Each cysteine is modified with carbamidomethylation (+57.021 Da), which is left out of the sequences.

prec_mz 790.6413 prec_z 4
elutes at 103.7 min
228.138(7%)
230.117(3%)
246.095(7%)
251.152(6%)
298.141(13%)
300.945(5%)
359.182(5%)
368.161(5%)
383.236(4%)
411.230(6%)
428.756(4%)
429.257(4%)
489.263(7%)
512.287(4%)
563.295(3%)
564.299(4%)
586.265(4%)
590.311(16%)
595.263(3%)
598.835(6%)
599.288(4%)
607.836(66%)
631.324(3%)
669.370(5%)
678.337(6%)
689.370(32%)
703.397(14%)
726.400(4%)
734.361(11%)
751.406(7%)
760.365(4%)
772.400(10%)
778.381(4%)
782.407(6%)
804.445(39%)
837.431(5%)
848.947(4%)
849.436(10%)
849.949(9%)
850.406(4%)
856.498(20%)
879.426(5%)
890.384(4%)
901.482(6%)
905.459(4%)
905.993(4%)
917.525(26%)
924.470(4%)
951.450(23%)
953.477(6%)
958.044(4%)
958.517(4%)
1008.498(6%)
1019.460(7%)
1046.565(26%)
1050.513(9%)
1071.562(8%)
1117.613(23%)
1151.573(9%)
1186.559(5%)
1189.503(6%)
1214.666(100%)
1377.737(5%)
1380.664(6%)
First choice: GQFHEYQESTIGAAFLTQTVCLDDTTVK
Match confidence: high
Formula: C138H211N35O48S | Matched intensity: 11% | Bond coverage: 7 of 27 | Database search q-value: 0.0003 | Species: Homo sapiens | Neutral mass: 3158.536 Da
Fragment matches: y8+ (951.450); y10+ (1151.573); y9+ (1050.513); b10-H2O+ (1189.503); y12+ (1380.664); y6+ (678.337); b7+ (890.384); b10-H2O++ (595.263); y11-H2O++ (631.324); y5+ (563.295)

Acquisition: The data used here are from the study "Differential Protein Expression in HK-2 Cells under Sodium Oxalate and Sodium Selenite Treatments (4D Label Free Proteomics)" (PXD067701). The sample was prepared from Homo sapiens. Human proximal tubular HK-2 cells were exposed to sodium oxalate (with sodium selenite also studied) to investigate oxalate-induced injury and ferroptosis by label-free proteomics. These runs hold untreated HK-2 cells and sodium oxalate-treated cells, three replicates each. Conditions of this sample: strain: HK-2; material: cells. Proteins were proteolysed with trypsin. Fragmentation: HCD; instrument: Q Exactive.